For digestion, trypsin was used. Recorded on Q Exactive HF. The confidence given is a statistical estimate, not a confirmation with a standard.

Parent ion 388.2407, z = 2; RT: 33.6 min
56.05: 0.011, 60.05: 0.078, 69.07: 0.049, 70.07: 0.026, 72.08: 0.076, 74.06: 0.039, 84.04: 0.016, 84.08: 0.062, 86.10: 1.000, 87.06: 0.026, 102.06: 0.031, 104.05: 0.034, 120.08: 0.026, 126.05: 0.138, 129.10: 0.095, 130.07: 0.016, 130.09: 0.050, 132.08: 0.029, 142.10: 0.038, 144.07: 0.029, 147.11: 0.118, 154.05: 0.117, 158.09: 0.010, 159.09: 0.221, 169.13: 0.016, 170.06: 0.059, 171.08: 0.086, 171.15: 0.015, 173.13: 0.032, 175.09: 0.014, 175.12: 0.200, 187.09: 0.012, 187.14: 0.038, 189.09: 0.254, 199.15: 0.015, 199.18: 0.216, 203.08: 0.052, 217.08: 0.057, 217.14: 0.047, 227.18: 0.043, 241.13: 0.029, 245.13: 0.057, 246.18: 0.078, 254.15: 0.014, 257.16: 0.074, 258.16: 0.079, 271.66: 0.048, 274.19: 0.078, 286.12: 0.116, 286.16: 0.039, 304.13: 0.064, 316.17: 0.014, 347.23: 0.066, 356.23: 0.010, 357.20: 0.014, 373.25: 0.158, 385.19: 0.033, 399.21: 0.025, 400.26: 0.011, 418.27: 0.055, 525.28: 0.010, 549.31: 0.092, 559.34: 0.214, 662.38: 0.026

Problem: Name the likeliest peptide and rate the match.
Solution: ILMATVK, probability 0.99

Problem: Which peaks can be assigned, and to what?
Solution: Imm-L/I 86.10, a2 199.18, y1 147.11, MAT-H2O internal 286.12, y1-H2O 129.10, y5 549.31, y2 246.18, Imm-V 72.08, y3 347.23, MAT internal 304.13, Imm-K-NH3 84.08, y4 418.27, y1-NH3 130.09, b2 227.18, Imm-T 74.06, Imm-M 104.05, y6 662.38, LMA internal 316.17, y4-H2O 400.26

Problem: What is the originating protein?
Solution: Methionine synthase (SAMN04488557_4054, A0A1I7NWL2, Hyphomicrobium facile), residues 407 to 413 (shared; other genes: 1).

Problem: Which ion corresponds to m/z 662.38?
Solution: m/z 662.38: y6, the last 6 residues (LMATVK), charge 1+.

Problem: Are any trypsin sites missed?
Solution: Missed cleavages: none.